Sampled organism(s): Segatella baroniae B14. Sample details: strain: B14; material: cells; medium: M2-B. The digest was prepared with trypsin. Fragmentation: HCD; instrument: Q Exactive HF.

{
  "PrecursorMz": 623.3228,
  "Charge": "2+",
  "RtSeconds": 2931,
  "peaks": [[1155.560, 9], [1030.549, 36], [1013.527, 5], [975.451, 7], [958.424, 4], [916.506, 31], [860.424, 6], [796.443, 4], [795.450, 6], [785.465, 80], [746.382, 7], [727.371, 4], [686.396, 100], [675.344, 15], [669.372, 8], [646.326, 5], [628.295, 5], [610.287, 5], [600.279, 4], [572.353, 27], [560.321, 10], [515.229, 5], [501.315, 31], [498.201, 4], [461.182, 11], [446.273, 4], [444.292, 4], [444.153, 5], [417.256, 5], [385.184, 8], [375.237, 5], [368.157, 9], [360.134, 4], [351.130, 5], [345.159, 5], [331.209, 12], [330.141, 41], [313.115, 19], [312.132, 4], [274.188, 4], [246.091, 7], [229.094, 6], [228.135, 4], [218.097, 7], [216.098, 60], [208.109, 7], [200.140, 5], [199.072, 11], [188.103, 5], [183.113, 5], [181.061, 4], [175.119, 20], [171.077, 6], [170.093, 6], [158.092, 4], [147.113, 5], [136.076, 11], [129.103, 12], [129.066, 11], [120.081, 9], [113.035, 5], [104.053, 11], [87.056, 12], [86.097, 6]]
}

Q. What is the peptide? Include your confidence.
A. TNNMVNAGLGVR
Estimated confidence: 99%
Lower-ranked matches: none found

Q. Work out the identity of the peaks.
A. y7 (686.396), y8 (785.465), b2 (216.098), b3 (330.141), y10 (1030.549), y9 (916.506), y5 (501.315), y6 (572.353), y1 (175.119), b3-NH3 (313.115), y3 (331.209), imm. N (87.056), imm. M (104.053), b2-NH3 (199.072), int. AG (129.066), b4 (461.182), y7-NH3 (669.372), int. NM (246.091), int. NM-CO (218.097), int. NN (229.094), imm. L/I (86.097), b4-NH3 (444.153), y10-NH3 (1013.527), a2 (188.103), int. NMV (345.159), b3-H2O (312.132), int. NNM (360.134), y2 (274.188), y4 (444.292), int. GLG (228.135), y1-NH3 (158.092)

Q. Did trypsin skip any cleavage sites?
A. The peptide contains none.

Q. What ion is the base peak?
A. That peak, m/z 686.396, is y7: the last 7 residues (NAGLGVR), charge 1+.

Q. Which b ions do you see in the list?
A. b2, b3 and b4.

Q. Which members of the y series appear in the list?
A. y1, y2, y3, y4, y5, y6, y7, y8, y9 and y10.